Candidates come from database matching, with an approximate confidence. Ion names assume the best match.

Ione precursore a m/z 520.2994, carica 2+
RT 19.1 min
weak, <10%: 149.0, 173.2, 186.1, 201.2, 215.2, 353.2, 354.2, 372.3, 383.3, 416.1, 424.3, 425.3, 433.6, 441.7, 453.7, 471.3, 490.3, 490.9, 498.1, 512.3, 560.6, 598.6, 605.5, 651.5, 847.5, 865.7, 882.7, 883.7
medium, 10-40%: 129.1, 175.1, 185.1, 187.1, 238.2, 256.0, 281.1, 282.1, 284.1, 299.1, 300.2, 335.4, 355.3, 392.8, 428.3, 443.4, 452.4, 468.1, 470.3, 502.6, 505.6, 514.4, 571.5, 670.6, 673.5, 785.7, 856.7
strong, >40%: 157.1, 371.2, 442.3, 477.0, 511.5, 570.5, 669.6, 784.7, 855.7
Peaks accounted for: 477.0 y9++; 570.5 y5; 511.5 p-H2O++; 371.2 b4 or y3; 442.3 y4; 669.6 y6; 855.7 y8; 784.7 y7; 157.1 a2 or y1-H2O; 185.1 b2; 175.1 y1; 428.3 y8++; 470.3 b5; 238.2 b3-H2O; 392.8 y7++; 256.0 b3; 571.5 y5 isotope; 785.7 y7 isotope; 335.4 y6++ or b7++; 856.7 y8 isotope; 443.4 y4 isotope; 670.6 y6 isotope; 452.4 b5-H2O; 865.7 b9; 598.6 b6; 471.3 b5 isotope; 425.3 y4-NH3; 847.5 b9-H2O
Candidate peptides:
#1 SPADVKAPVR (confidence 0.99)
Modifications: none; Molecular formula: C45H78N14O14; Precursor mass error: +2.0 ppm; Explained intensity: 75%; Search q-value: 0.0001; From protein: Phosphate ABC transporter ATP-binding protein (pstB, A0A1S1P803); Protein positions: 15-24; Organism: Methylorubrum extorquens

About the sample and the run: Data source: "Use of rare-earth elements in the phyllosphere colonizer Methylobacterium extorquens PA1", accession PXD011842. Material from Methylorubrum extorquens PA1 was analysed. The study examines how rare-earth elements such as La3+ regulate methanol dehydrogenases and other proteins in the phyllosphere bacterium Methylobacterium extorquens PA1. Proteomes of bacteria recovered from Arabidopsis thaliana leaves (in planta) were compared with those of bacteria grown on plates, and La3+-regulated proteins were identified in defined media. Experimental condition: strain: PA1; material: bacterial cells. Digested with trypsin. Tandem mass spectra were obtained on Orbitrap Fusion by means of HCD fragmentation. Low-resolution MS/MS; allow 0.5 m/z on fragment masses.